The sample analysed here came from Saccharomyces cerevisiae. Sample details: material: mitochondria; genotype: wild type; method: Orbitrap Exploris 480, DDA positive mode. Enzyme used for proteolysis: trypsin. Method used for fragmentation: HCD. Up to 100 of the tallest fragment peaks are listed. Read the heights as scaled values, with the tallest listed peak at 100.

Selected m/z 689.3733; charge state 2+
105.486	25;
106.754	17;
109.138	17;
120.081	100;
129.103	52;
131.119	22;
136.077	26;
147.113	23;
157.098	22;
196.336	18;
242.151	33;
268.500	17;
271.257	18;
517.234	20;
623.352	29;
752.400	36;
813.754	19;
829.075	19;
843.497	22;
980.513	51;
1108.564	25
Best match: GVLQDLEFSITR - probable, 90%
Chemical formula: C61H100N16O20; Calculated monoisotopic mass: 1376.7300 Da; Explained intensity: 57%; Backbone bonds with an ion: 5 of 11; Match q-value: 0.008; Protein match: Mitochondrial inner membrane magnesium transporter MFM1 (MFM1, Q02783); Location: 216-227; Species: Saccharomyces cerevisiae; Neutral mass: 1376.732 Da
Peak labels:
m/z 120.081: imm. F
m/z 129.103: a2
m/z 157.098: b2
m/z 242.151: internal-LQ
m/z 623.352: y5
m/z 752.400: y6
m/z 980.513: y8
m/z 1108.564: y9